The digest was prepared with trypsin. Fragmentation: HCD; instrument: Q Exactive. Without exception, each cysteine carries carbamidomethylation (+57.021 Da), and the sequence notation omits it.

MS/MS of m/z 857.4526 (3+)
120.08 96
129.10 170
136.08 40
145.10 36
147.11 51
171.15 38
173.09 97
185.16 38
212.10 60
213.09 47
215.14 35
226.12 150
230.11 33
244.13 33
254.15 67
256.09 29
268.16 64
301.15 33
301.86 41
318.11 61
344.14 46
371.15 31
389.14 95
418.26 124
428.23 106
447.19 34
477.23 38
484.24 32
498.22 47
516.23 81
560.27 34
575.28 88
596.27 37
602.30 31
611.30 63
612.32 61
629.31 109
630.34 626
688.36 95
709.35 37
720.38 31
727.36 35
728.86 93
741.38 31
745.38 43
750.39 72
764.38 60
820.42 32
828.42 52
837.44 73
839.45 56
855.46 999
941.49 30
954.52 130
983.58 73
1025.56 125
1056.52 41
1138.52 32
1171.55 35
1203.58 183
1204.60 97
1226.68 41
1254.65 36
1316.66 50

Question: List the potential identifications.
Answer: ATLDDIKPDSFIGTAAVPQPDGTLK 98%

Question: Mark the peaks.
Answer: 120.08 = imm F, 129.10 = y1-18, 145.10 = a2, 147.11 = y1, 173.09 = b2, 212.10 = internal GTA-18, 213.09 = internal PD, 215.14 = internal TL, 226.12 = internal PQ, 230.11 = internal GTA, 244.13 = internal TAA, 268.16 = b3-18, 301.15 = internal GTAA, 344.14 = internal LDD, 418.26 = y4, 428.23 = y8^2+, 447.19 = internal PDSF, 484.24 = internal PDGTL, 498.22 = b5-18, 516.23 = b5, 560.27 = internal PDSFI, 596.27 = internal PQPDGT, 602.30 = b11^2+, 611.30 = b6-18, 629.31 = b6, 630.34 = y6, 728.86 = b14-18^2+, 741.38 = y7-17, 764.38 = b15-18^2+, 855.46 = y8, 954.52 = y9, 1025.56 = y10, 1056.52 = b10, 1203.58 = b11, 1316.66 = b12

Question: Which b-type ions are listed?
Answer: b2, b5, b6, b10, b11 and b12.

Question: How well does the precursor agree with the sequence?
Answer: theoretical_mz=857.4498; error=+3.3 ppm.

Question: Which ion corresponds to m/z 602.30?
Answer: mz=602.30; ion=b11^2+; description=the first 11 residues (ATLDDIKPDSF), charge 2+

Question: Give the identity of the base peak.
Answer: What appears at m/z 855.46 is y8, namely the last 8 residues (PQPDGTLK), charge 1+.